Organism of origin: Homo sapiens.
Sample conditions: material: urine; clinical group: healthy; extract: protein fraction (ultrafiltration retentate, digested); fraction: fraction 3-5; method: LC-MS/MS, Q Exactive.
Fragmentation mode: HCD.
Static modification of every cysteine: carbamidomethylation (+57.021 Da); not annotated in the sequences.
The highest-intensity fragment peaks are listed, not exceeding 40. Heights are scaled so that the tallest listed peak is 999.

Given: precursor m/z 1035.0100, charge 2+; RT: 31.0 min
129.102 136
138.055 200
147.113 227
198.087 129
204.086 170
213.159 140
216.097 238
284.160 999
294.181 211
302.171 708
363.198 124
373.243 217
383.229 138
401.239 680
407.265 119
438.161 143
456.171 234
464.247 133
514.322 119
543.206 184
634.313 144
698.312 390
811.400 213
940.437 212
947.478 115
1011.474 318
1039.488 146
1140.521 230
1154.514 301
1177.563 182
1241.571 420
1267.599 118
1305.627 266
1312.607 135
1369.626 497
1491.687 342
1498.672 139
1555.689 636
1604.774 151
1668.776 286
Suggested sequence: STLVLGEGATEAEISM(+15.99)TSTR
Reliability: near certain, 99%
Mods: oxidation on M16; Molecular formula: C84H145N23O35S; Matched intensity: 76%; Protein match: Protein AMBP (AMBP, P02760); Residues: 66-85; Organism: Homo sapiens
Fragment ions: int(LV) = 213.159 | b3-H2O = 284.160 | b3 = 302.171 | y3 = 363.198 | a4 = 373.243 | b4-H2O = 383.229 | b4 = 401.239 | y4 = 464.247 | b5 = 514.322 | y6-CH4SO = 634.313 | y6 = 698.312 | y7 = 811.400 | y8 = 940.437 | y9-CH4SO = 947.478 | y9 = 1011.474 | y10 = 1140.521 | y11-CH4SO = 1177.563 | y11 = 1241.571 | y13-CH4SO = 1305.627 | y12 = 1312.607 | y13 = 1369.626 | y15-CH4SO = 1491.687 | y14 = 1498.672 | y15 = 1555.689 | y16-CH4SO = 1604.774 | y16 = 1668.776